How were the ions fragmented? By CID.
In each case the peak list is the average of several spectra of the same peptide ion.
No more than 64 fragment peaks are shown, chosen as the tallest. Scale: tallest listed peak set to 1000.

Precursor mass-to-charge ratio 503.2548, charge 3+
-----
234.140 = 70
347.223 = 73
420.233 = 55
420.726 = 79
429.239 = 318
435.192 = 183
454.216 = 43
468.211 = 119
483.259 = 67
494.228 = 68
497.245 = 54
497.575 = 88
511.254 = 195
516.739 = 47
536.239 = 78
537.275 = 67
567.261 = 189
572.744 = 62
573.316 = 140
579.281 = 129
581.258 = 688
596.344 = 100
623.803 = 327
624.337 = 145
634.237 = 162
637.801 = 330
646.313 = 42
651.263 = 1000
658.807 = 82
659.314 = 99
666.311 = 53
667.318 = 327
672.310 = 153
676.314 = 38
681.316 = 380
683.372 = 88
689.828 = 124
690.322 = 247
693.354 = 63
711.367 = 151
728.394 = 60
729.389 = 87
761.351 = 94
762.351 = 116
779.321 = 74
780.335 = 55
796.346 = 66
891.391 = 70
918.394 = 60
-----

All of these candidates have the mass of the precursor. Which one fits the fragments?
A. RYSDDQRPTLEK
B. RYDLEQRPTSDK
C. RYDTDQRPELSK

RYDTDQRPELSK, option C. Looking at matched b and y ions, we get 2 for A, 5 for B and 15 for C.

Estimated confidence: very strong, 99%
Assignments:
  234.14 y2
  347.22 y3
  420.23 y7-H2O^2
  420.73 y7-NH3^2
  429.24 y7^2
  435.19 b3
  468.21 b7^2
  497.25 parent-H2O^3
  497.58 parent-NH3^3
  511.25 int. QRPE
  516.74 b8^2
  536.24 b4
  537.28 y9^2
  572.74 b9-NH3^2
  573.32 y5
  581.26 b9^2
  634.24 b5-NH3
  637.80 b10^2
  651.26 b5
  667.32 y11-H2O^2
  672.31 b11-H2O^2
  676.31 y11^2
  681.32 b11^2
  779.32 b6
  780.34 b6 13C
  918.39 b7-NH3